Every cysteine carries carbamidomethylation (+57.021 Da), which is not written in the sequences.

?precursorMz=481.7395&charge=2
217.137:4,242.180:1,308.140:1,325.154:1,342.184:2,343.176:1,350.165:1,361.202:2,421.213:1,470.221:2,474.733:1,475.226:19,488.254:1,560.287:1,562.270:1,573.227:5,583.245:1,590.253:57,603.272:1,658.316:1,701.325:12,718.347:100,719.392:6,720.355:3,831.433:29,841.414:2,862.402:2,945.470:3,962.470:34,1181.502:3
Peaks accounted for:
718.347	y6
590.253	y5
962.470	precursor
831.433	y7
475.226	y4
701.325	y6-NH3
573.227	y5-NH3
217.137	a2
488.254	b4
343.176	y3-NH3
Leading candidate: MLKDDQGR [almost certain]
Modified residues: none
Share of listed intensity explained: 88%
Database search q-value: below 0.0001
Organism: Flavobacterium johnsoniae
Precursor neutral mass: 961.464 Da

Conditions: Sample organism: Flavobacterium johnsoniae. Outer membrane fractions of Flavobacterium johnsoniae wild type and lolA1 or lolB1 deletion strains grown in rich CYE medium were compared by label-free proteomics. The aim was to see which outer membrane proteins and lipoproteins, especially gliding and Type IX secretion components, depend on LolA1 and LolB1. Digest: trypsin. For these measurements the instrument was timsTOF Pro.